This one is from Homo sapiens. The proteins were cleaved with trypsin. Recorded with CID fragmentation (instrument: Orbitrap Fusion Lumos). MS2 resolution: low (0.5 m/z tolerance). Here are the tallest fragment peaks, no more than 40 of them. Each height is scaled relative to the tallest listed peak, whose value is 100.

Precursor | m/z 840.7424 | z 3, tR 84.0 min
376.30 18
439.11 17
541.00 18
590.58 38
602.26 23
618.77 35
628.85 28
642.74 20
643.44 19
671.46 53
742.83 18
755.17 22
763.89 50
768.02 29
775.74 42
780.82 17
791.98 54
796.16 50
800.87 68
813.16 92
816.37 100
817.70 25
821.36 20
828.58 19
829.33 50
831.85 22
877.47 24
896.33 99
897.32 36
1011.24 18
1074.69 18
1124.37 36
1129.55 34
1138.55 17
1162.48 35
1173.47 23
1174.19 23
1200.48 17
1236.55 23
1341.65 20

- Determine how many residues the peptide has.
  21 residues long.

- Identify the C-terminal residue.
  Arginine [R].

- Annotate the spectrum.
  541.00,b8^2 or y10-H3PO4^2
590.58,y10^2
618.77,y11^2
642.74,b10^2
671.46,b11^2
755.17,b13^2 or y14-H2O^2
763.89,y15-H3PO4^2 or y14^2
813.16,y15^2
896.33,b6 or b15^2
1011.24,y8
1074.69,b18^2
1124.37,b19^2 or b20-H3PO4^2
1138.55,y11-H3PO4
1173.47,b20^2
1236.55,y11
1341.65,b11

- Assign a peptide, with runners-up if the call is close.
  [+229.1629]-HLNSSQPSGFGPANS[+79.9663]LEDVVR (99%)